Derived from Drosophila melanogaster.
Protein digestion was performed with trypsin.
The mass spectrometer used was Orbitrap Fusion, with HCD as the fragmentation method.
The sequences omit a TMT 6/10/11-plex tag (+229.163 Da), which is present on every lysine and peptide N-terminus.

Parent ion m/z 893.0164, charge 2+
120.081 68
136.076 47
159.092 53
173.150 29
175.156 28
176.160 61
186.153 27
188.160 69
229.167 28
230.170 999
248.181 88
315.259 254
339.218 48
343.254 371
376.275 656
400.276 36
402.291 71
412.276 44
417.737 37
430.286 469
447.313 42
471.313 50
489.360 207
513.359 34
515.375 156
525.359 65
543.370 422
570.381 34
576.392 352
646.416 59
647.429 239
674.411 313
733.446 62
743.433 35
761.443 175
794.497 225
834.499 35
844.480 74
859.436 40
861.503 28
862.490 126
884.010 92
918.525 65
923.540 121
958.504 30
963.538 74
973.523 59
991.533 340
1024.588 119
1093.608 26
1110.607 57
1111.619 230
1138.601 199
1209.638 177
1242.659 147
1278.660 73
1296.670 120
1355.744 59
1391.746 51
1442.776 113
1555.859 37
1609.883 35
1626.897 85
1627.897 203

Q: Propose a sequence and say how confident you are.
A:
1. LSLMSTEFASIK	99%

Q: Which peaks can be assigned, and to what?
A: 230.170 intact tag, 376.275 y1, 430.286 b2, 543.370 b3, 343.254 b1, 576.392 y3, 991.533 b7, 674.411 b4, 315.259 a1, 647.429 y4, 1111.619 y8, 794.497 y5, 489.360 y2, 1138.601 b8, 1209.638 b9, 761.443 b5, 515.375 a3, 1242.659 y9, 862.490 b6, 923.540 y6, 1296.670 b10, 1024.588 y7, 1442.776 y11, 884.010 parent-H2O++, 844.480 b6-H2O, 963.538 a7, 1278.660 b10-H2O, 402.291 a2, 120.081 imm(F), 525.359 b3-H2O, 733.446 a5, 646.416 a4, 1355.744 y10, 973.523 b7-H2O, 1110.607 a8, 1391.746 b11-H2O, 412.276 b2-H2O, 834.499 a6, 743.433 b5-H2O, 1093.608 y8-H2O

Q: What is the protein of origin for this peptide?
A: LD34147p (Dmel\CG5080, Q7K3E2), residues 491 to 502.

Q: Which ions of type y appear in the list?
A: y1, y2, y3, y4, y5, y6, y7, y8, y9, y10 and y11.

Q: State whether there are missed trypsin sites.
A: Count: 0.